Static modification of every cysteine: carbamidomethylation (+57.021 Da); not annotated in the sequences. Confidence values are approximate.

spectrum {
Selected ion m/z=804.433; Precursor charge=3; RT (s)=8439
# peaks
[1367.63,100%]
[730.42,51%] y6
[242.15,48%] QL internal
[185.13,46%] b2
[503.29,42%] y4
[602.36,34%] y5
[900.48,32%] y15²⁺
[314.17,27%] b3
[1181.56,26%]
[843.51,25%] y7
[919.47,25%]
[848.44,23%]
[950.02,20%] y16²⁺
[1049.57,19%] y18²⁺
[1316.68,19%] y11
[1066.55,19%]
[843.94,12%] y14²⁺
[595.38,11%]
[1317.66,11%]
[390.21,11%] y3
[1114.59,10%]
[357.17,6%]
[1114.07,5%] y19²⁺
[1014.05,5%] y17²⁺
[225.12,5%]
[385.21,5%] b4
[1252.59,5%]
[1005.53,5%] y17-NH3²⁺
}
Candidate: LAEAQVLNQKSEEQLQVLQSR
How sure: high
Intensity explained: 63%; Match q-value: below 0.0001; Source protein: Lipoprotein (PP_4199, Q88F99); Location: 85-105; Organism: Pseudomonas putida; Neutral mass: 2410.277 Da

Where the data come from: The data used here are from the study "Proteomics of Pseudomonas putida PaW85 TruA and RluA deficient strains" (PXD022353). The sample comes from Pseudomonas putida KT2440. Conditions of this sample: strain: PaW85 (KT2440 isogenic); material: whole cells; genotype: wild type; medium: M9 glucose + casamino acids; time: mid-log phase. Enzyme used for proteolysis: trypsin. Acquired on LTQ Orbitrap XL.